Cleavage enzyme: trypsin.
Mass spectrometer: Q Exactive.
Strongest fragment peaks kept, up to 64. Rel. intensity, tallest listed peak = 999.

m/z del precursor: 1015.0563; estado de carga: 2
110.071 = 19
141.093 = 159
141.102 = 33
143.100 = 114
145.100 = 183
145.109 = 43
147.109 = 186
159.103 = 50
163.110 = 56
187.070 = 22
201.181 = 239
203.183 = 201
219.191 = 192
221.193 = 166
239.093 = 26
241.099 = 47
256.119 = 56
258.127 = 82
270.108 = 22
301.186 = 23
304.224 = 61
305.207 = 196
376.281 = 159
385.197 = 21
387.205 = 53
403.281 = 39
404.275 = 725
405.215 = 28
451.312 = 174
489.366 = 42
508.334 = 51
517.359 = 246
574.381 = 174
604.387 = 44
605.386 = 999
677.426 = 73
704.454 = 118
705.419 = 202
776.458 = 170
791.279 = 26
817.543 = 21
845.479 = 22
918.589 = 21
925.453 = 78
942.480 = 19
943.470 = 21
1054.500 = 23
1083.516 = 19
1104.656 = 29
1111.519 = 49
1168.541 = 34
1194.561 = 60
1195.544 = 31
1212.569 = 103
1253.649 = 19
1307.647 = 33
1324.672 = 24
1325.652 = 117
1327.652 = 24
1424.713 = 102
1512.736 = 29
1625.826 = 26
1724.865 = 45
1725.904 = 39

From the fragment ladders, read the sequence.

The neutral mass calculated from the precursor m/z 1015.0563 and charge 2+ is 2028.098 Da.

The y series is read from the C-terminus and starts from water plus a proton (19.018):
y1 451.312: +432.294 = K(+304.21)
y2 508.334: +57.022 = G
y3 605.386: +97.052 = P
y4 704.454: +99.068 = V
y5 817.543: +113.089 = L/I
y6 918.589: +101.046 = T
y(n) 1104.656: +186.067 = tentatively W, or A + D, or E + G, order unknown
y(n) 1253.649: +148.993 = C(+45.99)
y(n) 1324.672: +71.023 = A
y(n) 1512.736: +188.064 = tentatively G + M, or S + T, order unknown
y(n) 1625.826: +113.090 = L/I
Gap between the last y ion and the whole peptide (MH+): 403.28 = V with the terminal +304.21

Beginning at a proton (1.007), read the b ions from the N-terminus:
b1 404.275: +403.268 = V with the terminal +304.21
b2 517.359: +113.084 = L/I
b3 574.381: +57.022 = G
b4 705.419: +131.038 = M
b5 776.458: +71.039 = A
b6 925.453: +148.995 = C(+45.99)
b7 1054.500: +129.047 = tentatively E
b8 1111.519: +57.019 = G
b9 1212.569: +101.050 = T
b10 1325.652: +113.083 = L/I
b11 1424.713: +99.061 = V
Remainder from the last b ion to MH+ minus water: 586.38 = a gap (residues unknown)

That gives [+304.2054]-VLGMAC[+45.9877][129.047 Da]GTLVPGK[+304.2054]; these steps do not settle the rest. L stands for leucine or isoleucine, which have the same mass.

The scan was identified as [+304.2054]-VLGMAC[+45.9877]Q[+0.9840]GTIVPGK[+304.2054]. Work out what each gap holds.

Gap 129.047 -> Q[+0.9840] (129.043)
The whole peptide comes to 2028.103 Da, against 2028.098 measured.

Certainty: 0.99
Matched peaks:
  187.070 internal Q[+0.9840]G
  376.281 a1
  404.275 b1
  451.312 y1
  489.366 a2
  508.334 y2
  517.359 b2
  574.381 b3
  605.386 y3
  677.426 a4
  704.454 y4
  705.419 b4
  776.458 b5
  817.543 y5
  918.589 y6
  925.453 b6
  1054.500 b7
  1083.516 a8
  1104.656 y8
  1111.519 b8
  1194.561 b9-H2O
  1195.544 b9-NH3
  1212.569 b9
  1253.649 y9
  1307.647 b10-H2O
  1324.672 y10
  1325.652 b10
  1424.713 b11
  1512.736 y12
  1625.826 y13